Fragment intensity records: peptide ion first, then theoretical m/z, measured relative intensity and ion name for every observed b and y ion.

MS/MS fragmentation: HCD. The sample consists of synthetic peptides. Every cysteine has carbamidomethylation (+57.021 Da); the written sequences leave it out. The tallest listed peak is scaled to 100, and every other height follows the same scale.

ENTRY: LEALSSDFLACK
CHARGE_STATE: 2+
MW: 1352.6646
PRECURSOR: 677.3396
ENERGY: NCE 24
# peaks
147.113[10] [y1],
243.134[95] [b2],
307.143[14] [y2],
314.171[87] [b3],
378.181[16] [y3],
427.255[19] [b4],
491.265[5] [y4],
514.287[5] [b5],
556.276[7] [y10(2+)],
620.798[5] [y11(2+)],
638.333[9] [y5],
753.360[11] [y6],
840.392[34] [y7],
927.424[100] [y8],
1040.508[37] [y9],
1111.545[70] [y10],
1240.588[4] [y11]

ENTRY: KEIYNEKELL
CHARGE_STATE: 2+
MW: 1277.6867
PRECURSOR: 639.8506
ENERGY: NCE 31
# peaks
132.102[23] [y1],
245.186[49] [y2],
258.145[34] [b2],
371.229[53] [b3],
374.229[4] [y3],
453.240[3] [b7(2+)],
502.324[25] [y4],
517.761[71] [b8(2+)],
534.292[21] [b4],
574.303[69] [b9(2+)],
648.335[15] [b5],
745.409[21] [y6],
777.378[100] [b6],
905.473[34] [b7],
908.472[30] [y7],
1021.556[26] [y8],
1034.515[38] [b8],
1147.599[6] [b9],
1150.599[17] [y9]

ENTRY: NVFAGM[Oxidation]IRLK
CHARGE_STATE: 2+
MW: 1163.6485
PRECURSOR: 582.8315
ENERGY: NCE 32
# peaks
147.113[4] [y1],
214.119[86] [b2],
260.197[3] [y2],
338.712[1] [y5(2+)],
361.187[35] [b3],
367.223[5] [y6(2+)],
402.742[9] [y7(2+)],
416.298[7] [y3],
432.224[4] [b4],
453.237[1] [b8(2+)],
476.276[70] [y8(2+)],
489.246[1] [b5],
509.779[1] [b9(2+)],
525.810[11] [y9(2+)],
529.382[7] [y4],
636.281[1] [b6],
676.417[5] [y5],
733.439[48] [y6],
749.365[1] [b7],
804.476[61] [y7],
905.466[2] [b8],
951.544[100] [y8],
1018.550[1] [b9],
1050.613[1] [y9]

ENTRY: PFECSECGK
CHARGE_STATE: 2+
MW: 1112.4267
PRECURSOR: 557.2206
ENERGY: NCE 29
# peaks
147.113[40] [y1],
204.134[25] [y2],
245.128[52] [b2],
364.165[49] [y3],
374.171[19] [b3],
493.208[15] [y4],
508.694[14] [y8(2+)],
580.240[22] [y5],
740.270[54] [y6],
869.313[100] [y7],
1016.381[77] [y8]

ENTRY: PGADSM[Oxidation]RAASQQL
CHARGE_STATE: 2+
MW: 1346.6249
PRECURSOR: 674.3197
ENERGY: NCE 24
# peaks
132.102[1] [y1],
155.081[5] [b2],
226.119[6] [b3],
260.160[23] [y2],
341.146[23] [b4],
388.219[4] [y3],
428.178[1] [b5],
437.198[1] [b9(2+)],
475.251[11] [y4],
480.714[2] [b10(2+)],
544.743[15] [b11(2+)],
546.288[3] [y5],
575.213[1] [b6],
597.283[1] [y11(2+)],
608.772[100] [b12(2+)],
617.325[2] [y6],
625.793[2] [y12(2+)],
731.314[3] [b7],
773.426[2] [y7],
802.351[5] [b8],
873.388[16] [b9],
920.462[2] [y8],
960.420[6] [b10],
1007.494[11] [y9],
1088.479[16] [b11],
1122.521[3] [y10],
1193.558[2] [y11],
1216.537[1] [b12],
1250.579[4] [y12]

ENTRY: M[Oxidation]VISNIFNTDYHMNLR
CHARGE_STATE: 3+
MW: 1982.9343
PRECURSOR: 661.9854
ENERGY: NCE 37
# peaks
175.119[99] [y1],
247.111[65] [b2],
288.203[27] [y2],
360.195[56] [b3],
402.246[69] [y3],
417.208[54] [y6(2+)],
533.286[56] [y4],
582.267[16] [y9(2+)],
655.801[22] [y10(2+)],
670.345[92] [y5],
833.409[100] [y6],
948.436[50] [y7],
1049.483[56] [y8],
1163.526[79] [y9],
1310.595[94] [y10]

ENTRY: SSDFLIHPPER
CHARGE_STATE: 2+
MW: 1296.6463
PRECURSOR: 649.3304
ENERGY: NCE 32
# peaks
175.071[3] [b2],
175.119[10] [y1],
290.098[19] [b3],
304.162[1] [y2],
318.167[11] [y5(2+)],
374.709[3] [y6(2+)],
401.214[7] [y3],
431.251[4] [y7(2+)],
437.167[15] [b4],
498.267[100] [y4],
504.785[8] [y8(2+)],
550.251[20] [b5],
562.298[4] [y9(2+)],
605.814[2] [y10(2+)],
635.326[58] [y5],
663.335[6] [b6],
748.410[30] [y6],
800.394[12] [b7],
861.494[12] [y7],
897.446[1] [b8],
1008.562[3] [y8],
1123.589[4] [y9]

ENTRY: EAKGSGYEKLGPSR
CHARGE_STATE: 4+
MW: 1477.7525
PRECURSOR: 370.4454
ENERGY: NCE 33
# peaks
175.119[13] [y1],
180.106[10] [y3(2+)],
208.616[1] [y4(2+)],
262.151[23] [y2],
265.158[1] [y5(2+)],
317.175[1] [y8(3+)],
329.206[14] [y6(2+)],
359.204[28] [y3],
386.203[1] [b4],
393.727[7] [y7(2+)],
416.225[100] [y4],
475.259[4] [y8(2+)],
503.769[4] [y9(2+)],
529.309[83] [y5],
547.285[1] [y10(2+)],
575.796[2] [y11(2+)],
657.404[13] [y6],
786.447[5] [y7]

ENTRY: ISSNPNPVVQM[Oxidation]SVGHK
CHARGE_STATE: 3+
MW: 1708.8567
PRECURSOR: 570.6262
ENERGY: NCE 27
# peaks
147.113[10] [y1],
201.123[29] [b2],
284.172[2] [y2],
337.668[1] [y6(2+)],
341.193[4] [y3],
401.697[3] [y7(2+)],
402.198[6] [b4],
440.262[1] [y4],
451.232[3] [y8(2+)],
499.251[1] [b5],
527.294[5] [y5],
549.292[28] [y10(2+)],
606.314[6] [y11(2+)],
613.294[9] [b6],
654.840[100] [y12(2+)],
674.329[6] [y6],
710.347[2] [b7],
711.862[13] [y13(2+)],
755.378[42] [y14(2+)],
782.383[4] [b15(2+)],
798.894[51] [y15(2+)],
802.388[14] [y7],
809.415[3] [b8],
901.456[18] [y8],
1000.524[2] [y9],
1097.577[22] [y10],
1211.620[2] [y11],
1308.673[2] [y12]

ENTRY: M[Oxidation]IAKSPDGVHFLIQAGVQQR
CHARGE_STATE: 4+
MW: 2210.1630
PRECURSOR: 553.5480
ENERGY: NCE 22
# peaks
175.119[3] [y1],
216.122[8] [y3(2+)],
261.127[4] [b2],
265.656[13] [y4(2+)],
294.167[15] [y5(2+)],
303.178[14] [y2],
329.685[26] [y6(2+)],
332.164[2] [b3],
393.714[13] [y7(2+)],
400.534[4] [b11(3+)],
431.236[97] [y3],
438.229[11] [b12(3+)],
450.257[2] [y8(2+)],
475.923[13] [b13(3+)],
518.610[100] [b14(3+)],
523.283[4] [y14(3+)],
526.763[4] [b10(2+)],
530.305[34] [y4],
542.289[38] [b15(3+)],
547.291[13] [b5],
561.296[34] [b16(3+)],
587.326[94] [y5],
594.319[6] [b17(3+)],
600.298[9] [b11(2+)],
644.344[10] [b6],
651.022[5] [y18(3+)],
656.840[41] [b12(2+)],
658.363[81] [y6],
713.382[100] [b13(2+)],
759.371[3] [b7],
777.411[63] [b14(2+)],
786.422[8] [y7],
812.929[24] [b15(2+)],
841.440[55] [b16(2+)],
890.974[8] [b17(2+)]